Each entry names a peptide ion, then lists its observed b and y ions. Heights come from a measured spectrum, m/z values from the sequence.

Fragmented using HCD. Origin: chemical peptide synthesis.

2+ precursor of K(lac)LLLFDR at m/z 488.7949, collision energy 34
175.119 27 y(1)
290.146 5 y(2)
314.207 17 b(2)
427.292 14 b(3)
437.214 17 y(3)
550.298 36 y(4)
663.382 100 y(5)
687.444 2 b(5)
776.466 36 y(6)

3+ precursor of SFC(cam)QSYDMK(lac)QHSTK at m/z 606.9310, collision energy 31
147.113 100 y(1)
235.108 41 b(2)
236.629 2 y(4)++
248.160 15 y(2)
335.193 44 y(3)
466.237 26 y(7)++
472.251 19 y(4)
600.310 51 y(5)
648.798 23 y(10)++
712.827 4 y(11)++
800.426 26 y(6)
931.467 24 y(7)
1046.494 20 y(8)
1209.557 10 y(9)
1296.589 32 y(10)

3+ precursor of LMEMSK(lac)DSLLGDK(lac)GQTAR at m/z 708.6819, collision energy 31
175.119 36 y(1)
245.132 24 b(2)
246.156 13 y(2)
347.204 22 y(3)
366.704 15 y(6)++
374.174 27 b(3)
424.217 3 y(7)++
452.728 9 y(8)++
454.199 1 b(7)++
475.262 12 y(4)
505.215 5 b(4)
509.270 6 y(9)++
532.284 57 y(5)
554.257 2 b(9)++
732.400 24 y(6)
792.363 1 b(6)
810.415 2 y(14)++
847.427 26 y(7)
889.421 9 b(15)++
904.448 100 y(8)
907.390 2 b(7)
940.457 1 y(16)++
975.463 1 b(17)++
994.422 7 b(8)
1005.977 2 y(17)++
1017.532 37 y(9)
1107.506 7 b(9)
1130.616 1 y(10)
1217.648 12 y(11)
1220.590 1 b(10)
1332.675 1 y(12)
1592.755 1 b(13)

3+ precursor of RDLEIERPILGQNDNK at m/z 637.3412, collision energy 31
131.081 2 y(2)++
147.113 32 y(1)
261.156 46 y(2)
272.135 12 b(2)
376.183 6 y(3)
385.219 1 b(3)
456.749 23 b(7)++
490.226 4 y(4)
499.767 4 y(9)++
505.275 1 b(8)++
514.262 8 b(4)
561.817 10 b(9)++
577.817 3 y(10)++
618.359 16 b(10)++
627.346 4 b(5)
642.339 2 y(11)++
646.870 12 b(11)++
675.306 4 y(6)
698.881 5 y(12)++
710.899 14 b(12)++
756.389 5 b(6)
767.920 12 b(13)++
788.390 4 y(7)
819.944 4 y(14)++
825.434 100 b(14)++
877.458 3 y(15)++
882.455 19 b(15)++
901.474 1 y(8)
912.490 1 b(7)
998.527 4 y(9)
1292.732 1 b(11)

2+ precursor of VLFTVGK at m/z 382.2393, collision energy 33
147.113 70 y(1)
204.134 100 y(2)
213.160 21 b(2)
303.203 54 y(3)
404.250 32 y(4)
551.319 56 y(5)
664.403 22 y(6)

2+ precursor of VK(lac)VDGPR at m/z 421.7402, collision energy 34
175.119 19 y(1)
272.172 3 y(2)
300.192 18 b(2)
329.193 100 y(3)
372.206 5 y(6)++
399.260 1 b(3)
444.220 25 y(4)
543.289 77 y(5)
743.405 47 y(6)

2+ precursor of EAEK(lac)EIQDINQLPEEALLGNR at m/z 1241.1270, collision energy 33
175.119 34 y(1)
346.183 25 y(3)
459.267 16 y(4)
572.352 11 y(5)
643.389 17 y(6)
659.288 16 b(5)
772.431 12 y(7)
998.527 100 y(9)
1111.611 29 y(10)
1239.669 15 y(11)
1353.712 31 y(12)
1466.796 22 y(13)
1581.823 21 y(14)
1709.882 13 y(15)

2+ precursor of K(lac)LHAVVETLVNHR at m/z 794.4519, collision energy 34
175.119 52 y(1)
312.178 9 y(2)
314.207 10 b(2)
426.221 12 y(3)
451.266 76 b(3)
522.303 35 b(4)
525.289 9 y(4)
621.372 23 b(5)
637.852 80 y(11)++
720.440 9 b(6)
739.421 24 y(6)
849.483 12 b(7)
868.464 45 y(7)
950.531 8 b(8)
967.532 92 y(8)
1066.600 87 y(9)
1137.637 100 y(10)
1274.696 42 y(11)

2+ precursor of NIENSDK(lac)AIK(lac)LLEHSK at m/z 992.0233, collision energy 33
147.113 45 y(1)
228.134 89 b(2)
234.145 28 y(2)
357.177 43 b(3)
371.204 57 y(3)
500.246 64 y(4)
613.330 46 y(5)
726.414 57 y(6)
926.531 100 y(7)
1039.615 61 y(8)
1057.516 11 b(9)
1110.652 79 y(9)
1310.768 18 y(10)
1425.795 24 y(11)
1512.827 38 y(12)
1626.870 38 y(13)
1755.912 27 y(14)

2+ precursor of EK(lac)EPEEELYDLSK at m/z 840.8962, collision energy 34
147.113 31 y(1)
234.145 22 y(2)
330.166 44 b(2)
347.229 23 y(3)
459.209 22 b(3)
462.256 14 y(4)
611.796 20 y(10)++
625.319 28 y(5)
738.403 14 y(6)
867.446 13 y(7)
996.488 22 y(8)
1125.531 15 y(9)
1222.584 100 y(10)
1351.626 13 y(11)